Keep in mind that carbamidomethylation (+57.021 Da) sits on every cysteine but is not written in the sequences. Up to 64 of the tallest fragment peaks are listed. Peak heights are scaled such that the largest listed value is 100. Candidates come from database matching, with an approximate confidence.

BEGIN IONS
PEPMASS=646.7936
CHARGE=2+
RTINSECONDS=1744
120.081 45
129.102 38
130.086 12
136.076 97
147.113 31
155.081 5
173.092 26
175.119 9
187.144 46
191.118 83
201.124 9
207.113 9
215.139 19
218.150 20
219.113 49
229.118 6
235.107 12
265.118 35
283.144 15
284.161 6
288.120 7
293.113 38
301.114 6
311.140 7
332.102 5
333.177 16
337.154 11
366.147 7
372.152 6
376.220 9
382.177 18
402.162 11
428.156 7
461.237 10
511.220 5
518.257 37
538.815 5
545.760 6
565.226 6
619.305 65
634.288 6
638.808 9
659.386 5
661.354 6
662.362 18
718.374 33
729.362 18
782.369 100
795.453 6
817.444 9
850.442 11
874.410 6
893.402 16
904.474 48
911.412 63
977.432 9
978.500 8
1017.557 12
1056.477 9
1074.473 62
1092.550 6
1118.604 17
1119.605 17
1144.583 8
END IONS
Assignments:
y1 +K 147.11
y2 +A 218.15
y3 +D 333.18
y5 +GA 461.24
y6 +G 518.26
y7 +T 619.31
y8 +Y 782.37
y9 +E 911.41
y10 +Y 1074.47
b2 +AF 219.11
b3 +Y 382.18
b4 +E 511.22
y1-H2O 129.10
y1-NH3 130.09
y2-NH3 201.12
y9-H2O 893.40
a2 191.12
int. YT 265.12
int. FY-CO 283.14
int. YE 293.11
int. GGAD 301.11
int. FY 311.14
Imm-F 120.08
Imm-Y 136.08
Best match: AFYEYTGGADAK, 99%
Mods: none; Chemical formula: C59H81N13O20; Cleavages seen: 9 of 11; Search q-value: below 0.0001; Residues whose order the peaks leave open: A1-F2, G8-A9

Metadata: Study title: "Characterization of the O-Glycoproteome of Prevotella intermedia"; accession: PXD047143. Source organism: Prevotella intermedia ATCC 25611 = DSM 20706. Protein digestion was performed with trypsin. What were the spectra measured on? Orbitrap Fusion Lumos.